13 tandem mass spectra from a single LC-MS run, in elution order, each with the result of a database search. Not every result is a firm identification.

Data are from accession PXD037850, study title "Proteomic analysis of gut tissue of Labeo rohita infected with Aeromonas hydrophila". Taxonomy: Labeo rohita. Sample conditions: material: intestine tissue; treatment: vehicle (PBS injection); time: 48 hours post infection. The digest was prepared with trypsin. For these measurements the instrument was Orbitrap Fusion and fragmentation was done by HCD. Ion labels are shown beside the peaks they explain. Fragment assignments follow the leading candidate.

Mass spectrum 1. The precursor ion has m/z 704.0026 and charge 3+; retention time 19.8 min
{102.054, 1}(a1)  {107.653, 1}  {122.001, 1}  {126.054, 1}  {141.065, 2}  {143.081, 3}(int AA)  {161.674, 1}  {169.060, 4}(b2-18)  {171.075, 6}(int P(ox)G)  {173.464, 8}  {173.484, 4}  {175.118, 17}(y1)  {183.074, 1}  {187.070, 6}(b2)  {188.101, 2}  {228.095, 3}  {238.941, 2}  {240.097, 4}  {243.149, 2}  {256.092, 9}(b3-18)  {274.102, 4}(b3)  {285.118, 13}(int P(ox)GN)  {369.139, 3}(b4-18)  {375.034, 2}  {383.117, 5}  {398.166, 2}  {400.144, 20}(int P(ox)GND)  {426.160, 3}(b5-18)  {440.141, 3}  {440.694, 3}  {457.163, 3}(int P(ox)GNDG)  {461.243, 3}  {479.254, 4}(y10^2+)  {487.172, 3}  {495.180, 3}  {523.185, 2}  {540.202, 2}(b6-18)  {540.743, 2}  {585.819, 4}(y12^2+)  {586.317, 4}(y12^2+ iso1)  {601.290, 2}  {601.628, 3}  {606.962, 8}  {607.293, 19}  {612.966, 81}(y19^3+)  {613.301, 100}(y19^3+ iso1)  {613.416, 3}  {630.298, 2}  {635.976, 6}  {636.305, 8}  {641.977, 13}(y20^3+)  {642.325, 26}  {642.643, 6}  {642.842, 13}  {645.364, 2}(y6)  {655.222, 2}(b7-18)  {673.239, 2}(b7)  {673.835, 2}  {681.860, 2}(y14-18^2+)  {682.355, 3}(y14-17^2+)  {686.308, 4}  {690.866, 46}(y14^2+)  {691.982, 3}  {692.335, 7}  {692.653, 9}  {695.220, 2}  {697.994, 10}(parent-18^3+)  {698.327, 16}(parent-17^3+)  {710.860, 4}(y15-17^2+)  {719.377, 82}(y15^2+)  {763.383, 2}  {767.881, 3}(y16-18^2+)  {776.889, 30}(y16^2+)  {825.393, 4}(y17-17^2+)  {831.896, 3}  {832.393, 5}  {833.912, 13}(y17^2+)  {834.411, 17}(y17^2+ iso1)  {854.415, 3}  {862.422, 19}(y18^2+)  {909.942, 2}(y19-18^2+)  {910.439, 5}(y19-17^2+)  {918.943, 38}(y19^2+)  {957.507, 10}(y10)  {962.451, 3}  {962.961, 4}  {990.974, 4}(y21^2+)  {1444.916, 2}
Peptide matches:
1) EGSP(ox)GNDGPP(ox)GRP(ox)GAAGLKGDR: more likely than not, 70%
2) something unlisted: less likely, 30%

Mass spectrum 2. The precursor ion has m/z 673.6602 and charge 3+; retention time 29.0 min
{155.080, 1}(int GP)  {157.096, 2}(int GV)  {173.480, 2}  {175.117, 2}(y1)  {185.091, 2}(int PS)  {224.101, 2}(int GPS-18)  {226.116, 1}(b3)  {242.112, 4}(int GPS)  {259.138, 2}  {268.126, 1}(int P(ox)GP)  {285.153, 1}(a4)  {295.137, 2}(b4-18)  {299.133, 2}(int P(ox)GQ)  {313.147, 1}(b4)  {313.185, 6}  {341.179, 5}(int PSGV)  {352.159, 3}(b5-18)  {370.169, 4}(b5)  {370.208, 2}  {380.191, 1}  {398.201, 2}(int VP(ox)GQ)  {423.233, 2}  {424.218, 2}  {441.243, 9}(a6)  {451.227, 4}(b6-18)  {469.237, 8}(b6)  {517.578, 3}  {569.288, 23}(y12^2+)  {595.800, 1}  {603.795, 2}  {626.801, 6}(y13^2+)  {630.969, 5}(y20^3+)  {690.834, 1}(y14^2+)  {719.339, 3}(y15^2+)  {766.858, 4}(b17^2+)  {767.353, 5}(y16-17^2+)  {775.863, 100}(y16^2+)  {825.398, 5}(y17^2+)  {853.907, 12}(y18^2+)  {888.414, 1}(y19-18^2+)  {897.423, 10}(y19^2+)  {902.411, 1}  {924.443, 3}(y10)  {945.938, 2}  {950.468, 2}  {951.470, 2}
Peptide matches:
1) AGPSGVP(ox)GQDGRP(ox)GPP(ox)GPAGSR: about even, 60%
2) something unlisted: about even, 40%

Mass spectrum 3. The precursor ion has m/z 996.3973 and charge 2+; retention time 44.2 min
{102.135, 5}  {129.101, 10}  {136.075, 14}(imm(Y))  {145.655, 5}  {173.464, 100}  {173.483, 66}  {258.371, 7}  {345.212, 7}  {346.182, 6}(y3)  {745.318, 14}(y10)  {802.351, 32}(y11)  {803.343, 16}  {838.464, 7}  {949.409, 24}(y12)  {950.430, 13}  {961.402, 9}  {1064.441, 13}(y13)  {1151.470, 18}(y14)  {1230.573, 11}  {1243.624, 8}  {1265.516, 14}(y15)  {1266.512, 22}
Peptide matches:
1) YGNN(deam)GGYNSDFGGGGGGGGGNR: more likely than not, 70%
2) YGN(deam)NGGYNSDFGGGGGGGGGNR: less likely, 15%
3) something unlisted: less likely, 15%

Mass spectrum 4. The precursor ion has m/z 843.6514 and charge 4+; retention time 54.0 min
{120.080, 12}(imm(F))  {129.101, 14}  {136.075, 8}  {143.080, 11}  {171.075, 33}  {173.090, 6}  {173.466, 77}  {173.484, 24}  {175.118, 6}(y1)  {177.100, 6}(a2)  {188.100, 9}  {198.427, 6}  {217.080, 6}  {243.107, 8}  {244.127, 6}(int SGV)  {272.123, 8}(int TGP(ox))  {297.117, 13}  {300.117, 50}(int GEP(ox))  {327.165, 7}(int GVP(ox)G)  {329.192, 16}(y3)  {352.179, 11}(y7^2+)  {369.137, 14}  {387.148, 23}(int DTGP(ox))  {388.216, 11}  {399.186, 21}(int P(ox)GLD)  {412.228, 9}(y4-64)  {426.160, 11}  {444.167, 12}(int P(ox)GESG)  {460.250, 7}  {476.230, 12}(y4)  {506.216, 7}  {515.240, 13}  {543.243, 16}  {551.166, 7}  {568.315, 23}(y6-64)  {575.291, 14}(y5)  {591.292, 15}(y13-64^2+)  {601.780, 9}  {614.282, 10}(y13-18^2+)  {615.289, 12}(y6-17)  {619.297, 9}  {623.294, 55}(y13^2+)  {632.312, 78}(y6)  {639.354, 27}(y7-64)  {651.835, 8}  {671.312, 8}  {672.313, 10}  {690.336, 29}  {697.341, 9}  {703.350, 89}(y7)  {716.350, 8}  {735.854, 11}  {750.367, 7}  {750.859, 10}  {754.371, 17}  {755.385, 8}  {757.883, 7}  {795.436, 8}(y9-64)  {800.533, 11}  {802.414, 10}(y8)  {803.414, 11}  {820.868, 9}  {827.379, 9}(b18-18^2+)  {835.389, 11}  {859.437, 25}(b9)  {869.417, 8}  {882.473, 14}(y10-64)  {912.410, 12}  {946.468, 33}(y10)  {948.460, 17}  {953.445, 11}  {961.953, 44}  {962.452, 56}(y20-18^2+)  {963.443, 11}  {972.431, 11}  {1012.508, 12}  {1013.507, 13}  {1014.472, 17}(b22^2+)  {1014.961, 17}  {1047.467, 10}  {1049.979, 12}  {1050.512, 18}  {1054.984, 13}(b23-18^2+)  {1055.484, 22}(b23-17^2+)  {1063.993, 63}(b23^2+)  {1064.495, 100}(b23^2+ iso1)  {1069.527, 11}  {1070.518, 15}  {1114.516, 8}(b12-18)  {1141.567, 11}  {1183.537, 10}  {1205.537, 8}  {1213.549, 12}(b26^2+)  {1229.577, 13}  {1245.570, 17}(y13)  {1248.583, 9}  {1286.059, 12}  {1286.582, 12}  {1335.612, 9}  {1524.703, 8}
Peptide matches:
1) GFP(ox)GLDGAKGDTGP(ox)AGP(ox)KGEP(ox)GVP(ox)GESGVAGVM(ox)GPR: less likely, 25%
2) something unlisted: more likely than not, 75%

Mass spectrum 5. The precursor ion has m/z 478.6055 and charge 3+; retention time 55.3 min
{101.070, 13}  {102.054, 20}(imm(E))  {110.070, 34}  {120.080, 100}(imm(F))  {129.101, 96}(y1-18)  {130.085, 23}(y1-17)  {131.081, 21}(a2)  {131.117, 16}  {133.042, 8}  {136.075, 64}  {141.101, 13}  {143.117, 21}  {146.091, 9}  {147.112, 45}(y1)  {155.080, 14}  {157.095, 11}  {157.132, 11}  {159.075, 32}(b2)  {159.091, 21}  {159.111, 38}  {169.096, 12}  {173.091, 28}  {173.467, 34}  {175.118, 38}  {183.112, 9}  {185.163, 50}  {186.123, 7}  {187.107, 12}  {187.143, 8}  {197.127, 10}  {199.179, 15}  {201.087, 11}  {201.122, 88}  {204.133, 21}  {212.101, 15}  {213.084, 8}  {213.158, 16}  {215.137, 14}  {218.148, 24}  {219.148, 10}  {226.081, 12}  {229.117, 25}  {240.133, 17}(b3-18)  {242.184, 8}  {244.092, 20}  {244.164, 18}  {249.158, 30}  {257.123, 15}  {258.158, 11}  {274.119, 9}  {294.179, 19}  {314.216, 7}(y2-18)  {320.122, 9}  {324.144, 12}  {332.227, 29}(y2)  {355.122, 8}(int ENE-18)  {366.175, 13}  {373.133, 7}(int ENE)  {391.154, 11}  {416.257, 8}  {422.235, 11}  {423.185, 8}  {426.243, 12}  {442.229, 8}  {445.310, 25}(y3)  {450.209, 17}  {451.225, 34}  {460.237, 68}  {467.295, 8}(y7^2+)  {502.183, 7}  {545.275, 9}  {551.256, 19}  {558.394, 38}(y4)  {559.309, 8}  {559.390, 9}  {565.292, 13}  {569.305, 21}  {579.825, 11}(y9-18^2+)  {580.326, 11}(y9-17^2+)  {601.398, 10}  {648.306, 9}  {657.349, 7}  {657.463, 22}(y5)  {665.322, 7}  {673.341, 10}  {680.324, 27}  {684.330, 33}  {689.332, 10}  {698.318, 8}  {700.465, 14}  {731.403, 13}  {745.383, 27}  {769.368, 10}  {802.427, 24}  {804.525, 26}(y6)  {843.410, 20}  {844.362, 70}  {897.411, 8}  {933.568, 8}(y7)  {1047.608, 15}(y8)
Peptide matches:
1) ASVENEFVLLK(cam)K: more likely than not, 75%
2) something unlisted: less likely, 25%

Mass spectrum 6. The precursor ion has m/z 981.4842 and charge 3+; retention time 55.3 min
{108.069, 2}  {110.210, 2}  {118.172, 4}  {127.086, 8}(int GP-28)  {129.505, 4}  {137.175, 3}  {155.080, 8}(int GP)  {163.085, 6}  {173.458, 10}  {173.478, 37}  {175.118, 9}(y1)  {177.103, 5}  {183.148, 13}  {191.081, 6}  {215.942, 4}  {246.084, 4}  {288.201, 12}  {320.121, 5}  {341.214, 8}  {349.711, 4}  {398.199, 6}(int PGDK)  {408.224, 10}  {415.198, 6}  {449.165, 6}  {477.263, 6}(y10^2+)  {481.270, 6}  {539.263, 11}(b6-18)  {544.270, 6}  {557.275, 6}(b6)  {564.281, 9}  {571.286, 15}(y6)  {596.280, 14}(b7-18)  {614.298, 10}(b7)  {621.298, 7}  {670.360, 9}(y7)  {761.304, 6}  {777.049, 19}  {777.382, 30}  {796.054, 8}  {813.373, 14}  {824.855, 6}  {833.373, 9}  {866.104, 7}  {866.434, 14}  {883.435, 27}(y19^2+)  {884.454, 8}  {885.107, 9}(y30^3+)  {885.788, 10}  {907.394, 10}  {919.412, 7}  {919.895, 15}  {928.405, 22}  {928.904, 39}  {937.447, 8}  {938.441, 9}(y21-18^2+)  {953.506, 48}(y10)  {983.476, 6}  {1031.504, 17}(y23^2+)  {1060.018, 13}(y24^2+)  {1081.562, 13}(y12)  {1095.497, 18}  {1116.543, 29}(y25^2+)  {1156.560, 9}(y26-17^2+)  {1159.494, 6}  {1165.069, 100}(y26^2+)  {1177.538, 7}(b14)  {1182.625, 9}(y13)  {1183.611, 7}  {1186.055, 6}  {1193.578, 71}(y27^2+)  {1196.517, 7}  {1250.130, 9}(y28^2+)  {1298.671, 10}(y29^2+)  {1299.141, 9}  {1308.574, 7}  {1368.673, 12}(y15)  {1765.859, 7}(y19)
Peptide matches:
1) GMTGPIGPP(ox)GPAGAPGDKGETGAP(ox)GLVGPNGAR: about even, 40%
2) something unlisted: about even, 60%

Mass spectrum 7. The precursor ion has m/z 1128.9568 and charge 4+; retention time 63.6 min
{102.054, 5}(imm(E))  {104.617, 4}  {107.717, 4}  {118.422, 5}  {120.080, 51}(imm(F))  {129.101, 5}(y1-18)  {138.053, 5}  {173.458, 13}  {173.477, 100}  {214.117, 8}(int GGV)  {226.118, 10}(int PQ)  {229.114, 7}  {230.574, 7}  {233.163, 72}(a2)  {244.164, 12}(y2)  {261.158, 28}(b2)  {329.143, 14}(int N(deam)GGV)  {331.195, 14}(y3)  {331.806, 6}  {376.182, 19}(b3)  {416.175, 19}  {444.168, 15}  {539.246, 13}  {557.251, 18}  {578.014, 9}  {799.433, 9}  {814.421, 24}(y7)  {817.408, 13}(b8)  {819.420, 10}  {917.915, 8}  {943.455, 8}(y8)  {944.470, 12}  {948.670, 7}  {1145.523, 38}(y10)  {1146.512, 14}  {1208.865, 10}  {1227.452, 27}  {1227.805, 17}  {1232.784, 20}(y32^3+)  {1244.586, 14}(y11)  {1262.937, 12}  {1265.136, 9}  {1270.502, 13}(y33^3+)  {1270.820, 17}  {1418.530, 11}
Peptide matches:
1) FLDN(deam)GGVLPQEESKDDDEDDDDDDDDETEVSDEPKEESPK: highly likely, 90%
Bond coverage: 10 of 39
Source protein: Protein disulfide-isomerase (H4Q32_005533, A0ABQ8N100)
Residues: 538-577

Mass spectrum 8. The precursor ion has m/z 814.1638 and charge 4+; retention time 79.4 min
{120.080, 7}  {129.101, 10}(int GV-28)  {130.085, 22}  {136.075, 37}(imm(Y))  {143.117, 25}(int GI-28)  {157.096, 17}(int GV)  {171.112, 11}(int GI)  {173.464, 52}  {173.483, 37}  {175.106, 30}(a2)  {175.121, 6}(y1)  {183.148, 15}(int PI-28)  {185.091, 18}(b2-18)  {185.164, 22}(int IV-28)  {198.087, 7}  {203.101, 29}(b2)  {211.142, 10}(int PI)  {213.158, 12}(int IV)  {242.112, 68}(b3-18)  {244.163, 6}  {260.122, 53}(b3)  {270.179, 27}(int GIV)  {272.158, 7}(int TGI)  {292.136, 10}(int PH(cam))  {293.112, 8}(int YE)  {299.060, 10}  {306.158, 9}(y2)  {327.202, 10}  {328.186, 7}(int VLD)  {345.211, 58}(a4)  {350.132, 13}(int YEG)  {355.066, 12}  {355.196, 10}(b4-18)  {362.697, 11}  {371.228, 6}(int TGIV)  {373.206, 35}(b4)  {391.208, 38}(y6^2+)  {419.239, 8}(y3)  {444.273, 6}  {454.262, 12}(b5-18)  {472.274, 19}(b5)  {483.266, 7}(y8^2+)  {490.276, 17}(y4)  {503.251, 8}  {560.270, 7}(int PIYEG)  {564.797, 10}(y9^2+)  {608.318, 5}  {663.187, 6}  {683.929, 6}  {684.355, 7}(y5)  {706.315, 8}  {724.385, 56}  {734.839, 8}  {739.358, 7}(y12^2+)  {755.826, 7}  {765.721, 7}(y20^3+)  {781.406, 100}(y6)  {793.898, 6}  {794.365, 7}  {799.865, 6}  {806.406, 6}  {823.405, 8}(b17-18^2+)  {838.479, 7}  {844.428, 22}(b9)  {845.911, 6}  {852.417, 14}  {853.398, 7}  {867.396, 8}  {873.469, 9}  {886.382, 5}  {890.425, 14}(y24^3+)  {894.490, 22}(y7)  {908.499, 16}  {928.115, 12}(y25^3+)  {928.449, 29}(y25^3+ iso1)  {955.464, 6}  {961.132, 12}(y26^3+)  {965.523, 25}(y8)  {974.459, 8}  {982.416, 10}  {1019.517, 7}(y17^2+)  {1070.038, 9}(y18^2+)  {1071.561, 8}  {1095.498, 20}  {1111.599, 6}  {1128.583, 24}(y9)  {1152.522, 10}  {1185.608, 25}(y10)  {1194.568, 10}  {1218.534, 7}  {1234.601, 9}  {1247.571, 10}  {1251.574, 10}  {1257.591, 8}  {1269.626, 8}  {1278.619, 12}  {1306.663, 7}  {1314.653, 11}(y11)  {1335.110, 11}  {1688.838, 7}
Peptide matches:
1) TTGIVLDSGDGVTHNVPIYEGYALPH(cam)AIMR: highly likely, 90%
Bond coverage: 21 of 29

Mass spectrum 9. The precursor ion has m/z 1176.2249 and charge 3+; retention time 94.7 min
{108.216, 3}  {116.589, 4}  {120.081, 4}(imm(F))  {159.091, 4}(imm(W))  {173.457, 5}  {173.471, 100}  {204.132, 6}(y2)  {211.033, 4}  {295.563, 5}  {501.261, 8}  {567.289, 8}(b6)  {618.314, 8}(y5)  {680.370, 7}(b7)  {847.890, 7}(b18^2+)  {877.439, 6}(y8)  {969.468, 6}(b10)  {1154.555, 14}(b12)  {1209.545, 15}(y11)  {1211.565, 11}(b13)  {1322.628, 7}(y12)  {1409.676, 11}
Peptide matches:
1) HTSAGILSMANAGPNTNGSQFFIC(cam)TAATSWLDGK picked at isotope +1: highly likely, 85%
2) something unlisted: less likely, 15%
Bond coverage: 11 of 33
Source protein: Peptidyl-prolyl cis-trans isomerase (ROHU_024689, A0A498MHQ4)
Residues: 92-125

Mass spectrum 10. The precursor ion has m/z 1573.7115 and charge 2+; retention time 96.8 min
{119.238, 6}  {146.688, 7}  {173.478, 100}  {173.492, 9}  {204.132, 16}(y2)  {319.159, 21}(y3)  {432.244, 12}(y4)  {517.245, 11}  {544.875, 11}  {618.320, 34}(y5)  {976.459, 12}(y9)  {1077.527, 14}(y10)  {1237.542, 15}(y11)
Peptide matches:
1) GTLSMANAGPNTN(deam)GSQFFIC(cam)TADTAWLDGK: about even, 40%
2) GTLSMAN(deam)AGPNTNGSQFFIC(cam)TADTAWLDGK: less likely, 10%
3) GTLSMANAGPN(deam)TNGSQFFIC(cam)TADTAWLDGK: less likely, 10%
4) something unlisted: about even, 40%

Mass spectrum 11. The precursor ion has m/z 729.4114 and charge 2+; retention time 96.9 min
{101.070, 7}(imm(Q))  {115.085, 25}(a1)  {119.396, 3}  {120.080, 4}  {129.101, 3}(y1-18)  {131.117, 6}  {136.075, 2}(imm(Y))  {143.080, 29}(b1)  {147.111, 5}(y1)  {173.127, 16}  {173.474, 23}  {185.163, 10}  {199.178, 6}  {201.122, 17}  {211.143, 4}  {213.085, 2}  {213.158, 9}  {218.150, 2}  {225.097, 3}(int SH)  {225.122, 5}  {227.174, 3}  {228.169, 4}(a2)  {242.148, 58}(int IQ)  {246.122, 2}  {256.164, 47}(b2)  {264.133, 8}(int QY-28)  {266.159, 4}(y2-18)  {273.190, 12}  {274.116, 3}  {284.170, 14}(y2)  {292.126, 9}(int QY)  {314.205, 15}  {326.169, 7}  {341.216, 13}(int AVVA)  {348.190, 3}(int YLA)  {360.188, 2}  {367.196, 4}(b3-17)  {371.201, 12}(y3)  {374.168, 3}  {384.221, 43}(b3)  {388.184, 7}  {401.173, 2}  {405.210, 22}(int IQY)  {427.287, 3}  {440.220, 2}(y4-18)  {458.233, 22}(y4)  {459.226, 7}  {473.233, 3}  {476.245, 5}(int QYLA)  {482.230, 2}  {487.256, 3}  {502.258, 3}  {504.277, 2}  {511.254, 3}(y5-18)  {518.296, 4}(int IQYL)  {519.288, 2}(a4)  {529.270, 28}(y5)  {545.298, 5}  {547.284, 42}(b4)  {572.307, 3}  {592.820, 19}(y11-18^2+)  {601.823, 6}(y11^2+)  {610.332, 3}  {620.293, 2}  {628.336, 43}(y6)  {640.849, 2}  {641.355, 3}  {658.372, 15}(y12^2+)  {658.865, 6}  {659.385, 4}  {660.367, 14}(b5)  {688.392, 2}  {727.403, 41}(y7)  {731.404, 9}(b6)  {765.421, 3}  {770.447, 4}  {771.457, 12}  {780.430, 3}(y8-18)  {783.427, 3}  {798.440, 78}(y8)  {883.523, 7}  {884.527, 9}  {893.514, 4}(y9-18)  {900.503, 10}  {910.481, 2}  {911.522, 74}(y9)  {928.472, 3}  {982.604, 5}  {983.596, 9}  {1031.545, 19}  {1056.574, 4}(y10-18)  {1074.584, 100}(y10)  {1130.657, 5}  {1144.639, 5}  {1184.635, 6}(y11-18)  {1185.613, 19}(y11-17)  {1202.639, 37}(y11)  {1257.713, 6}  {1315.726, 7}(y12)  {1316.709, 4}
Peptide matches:
1) (carb)-VIQYLAVVASSHK: highly likely, 90%
Bond coverage: 12 of 12

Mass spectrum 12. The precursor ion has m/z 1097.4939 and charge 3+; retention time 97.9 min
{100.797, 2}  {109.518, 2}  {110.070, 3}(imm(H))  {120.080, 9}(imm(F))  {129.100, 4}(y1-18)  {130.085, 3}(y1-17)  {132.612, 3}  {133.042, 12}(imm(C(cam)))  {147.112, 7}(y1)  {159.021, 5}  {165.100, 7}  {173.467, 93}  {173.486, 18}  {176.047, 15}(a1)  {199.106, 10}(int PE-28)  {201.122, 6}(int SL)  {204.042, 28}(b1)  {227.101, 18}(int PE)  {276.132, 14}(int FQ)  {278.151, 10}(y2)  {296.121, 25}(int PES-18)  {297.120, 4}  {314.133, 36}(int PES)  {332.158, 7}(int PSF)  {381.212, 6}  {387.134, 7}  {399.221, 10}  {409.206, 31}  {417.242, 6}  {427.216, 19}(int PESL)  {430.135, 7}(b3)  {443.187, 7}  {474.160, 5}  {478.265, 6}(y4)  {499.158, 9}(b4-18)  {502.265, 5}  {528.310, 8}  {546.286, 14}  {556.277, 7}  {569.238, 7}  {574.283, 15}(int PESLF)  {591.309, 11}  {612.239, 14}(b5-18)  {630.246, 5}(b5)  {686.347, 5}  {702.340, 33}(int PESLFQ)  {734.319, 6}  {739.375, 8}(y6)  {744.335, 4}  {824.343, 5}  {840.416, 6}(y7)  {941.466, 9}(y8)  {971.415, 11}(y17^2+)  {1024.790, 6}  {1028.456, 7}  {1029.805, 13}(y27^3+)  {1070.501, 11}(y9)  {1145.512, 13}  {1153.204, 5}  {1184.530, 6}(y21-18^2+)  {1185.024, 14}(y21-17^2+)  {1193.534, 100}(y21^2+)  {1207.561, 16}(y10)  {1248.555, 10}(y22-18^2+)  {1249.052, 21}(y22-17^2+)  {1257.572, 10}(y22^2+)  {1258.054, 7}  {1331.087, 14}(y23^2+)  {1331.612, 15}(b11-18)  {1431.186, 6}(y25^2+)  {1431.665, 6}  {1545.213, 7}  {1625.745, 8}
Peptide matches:
1) (carb)-C(cam)PESLFQPSFLGMESC(cam)GIHETTFNSIMK: highly likely, 85%
2) something unlisted: less likely, 15%
Bond coverage: 14 of 27

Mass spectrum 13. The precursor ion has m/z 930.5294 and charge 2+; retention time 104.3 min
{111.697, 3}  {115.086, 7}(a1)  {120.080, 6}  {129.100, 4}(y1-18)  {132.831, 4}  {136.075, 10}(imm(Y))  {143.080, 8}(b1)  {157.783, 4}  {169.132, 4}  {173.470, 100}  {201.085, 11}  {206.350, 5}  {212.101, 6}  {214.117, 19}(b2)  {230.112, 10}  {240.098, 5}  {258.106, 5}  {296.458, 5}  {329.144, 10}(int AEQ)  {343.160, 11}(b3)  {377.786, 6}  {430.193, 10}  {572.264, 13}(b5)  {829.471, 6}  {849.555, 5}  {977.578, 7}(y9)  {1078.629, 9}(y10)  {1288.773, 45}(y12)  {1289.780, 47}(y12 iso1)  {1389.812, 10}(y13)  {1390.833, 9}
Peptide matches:
1) (carb)-VAEQTPLTALYVASLIK: less likely, 35%
2) something unlisted: more likely than not, 65%